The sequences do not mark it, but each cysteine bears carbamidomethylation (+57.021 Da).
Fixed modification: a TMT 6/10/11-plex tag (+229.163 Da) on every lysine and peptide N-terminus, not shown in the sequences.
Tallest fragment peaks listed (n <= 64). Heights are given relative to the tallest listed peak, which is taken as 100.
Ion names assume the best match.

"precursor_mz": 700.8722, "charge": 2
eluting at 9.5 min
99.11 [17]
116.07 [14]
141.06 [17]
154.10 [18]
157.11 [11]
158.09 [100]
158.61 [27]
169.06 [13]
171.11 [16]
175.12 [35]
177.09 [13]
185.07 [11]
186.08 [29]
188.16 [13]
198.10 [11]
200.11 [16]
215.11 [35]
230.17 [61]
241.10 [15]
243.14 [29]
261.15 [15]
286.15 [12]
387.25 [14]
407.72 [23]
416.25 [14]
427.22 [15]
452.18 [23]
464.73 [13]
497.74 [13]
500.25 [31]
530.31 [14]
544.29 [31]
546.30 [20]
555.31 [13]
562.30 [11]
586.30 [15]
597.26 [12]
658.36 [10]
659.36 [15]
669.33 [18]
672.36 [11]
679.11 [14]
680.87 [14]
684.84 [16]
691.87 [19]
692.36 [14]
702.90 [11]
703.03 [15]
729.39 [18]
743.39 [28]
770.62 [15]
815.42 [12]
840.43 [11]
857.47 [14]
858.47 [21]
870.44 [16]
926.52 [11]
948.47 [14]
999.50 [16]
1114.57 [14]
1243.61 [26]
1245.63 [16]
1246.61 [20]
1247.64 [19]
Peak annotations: 175.12 [y1 +R]; 530.31 [y6]; 658.36 [y8 +AG]; 729.39 [y9 +A]; 857.47 [y10 +Q]; 1114.57 [y12 +QE]; 544.29 [b3 +GQE]; 672.36 [b4 +Q]; 743.39 [b5 +A]; 999.50 [b9]; 157.11 [y1-H2O]; 158.09 [y1-NH3]; 215.11 [y2-NH3]; 286.15 [y3-NH3]; 840.43 [y10-NH3]; 691.87 [precursor-H2O++]; 692.36 [precursor-NH3++]; 200.11 [internal AAG]; 230.17 [tag ion]
What it could be: {"GQEQAAGGAVAGR": "secure"}
Mods: only the fixed ones
Formula: C54[13C]4H98N19[15N]O20
Monoisotopic mass: 1399.7371 Da
Backbone bonds with an ion: 7 of 12
Order not fixed by the main ion series: Q2-E3, A6-G7, G8-A9, V10-G12

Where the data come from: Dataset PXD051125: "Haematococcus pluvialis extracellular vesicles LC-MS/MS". Protease: trypsin.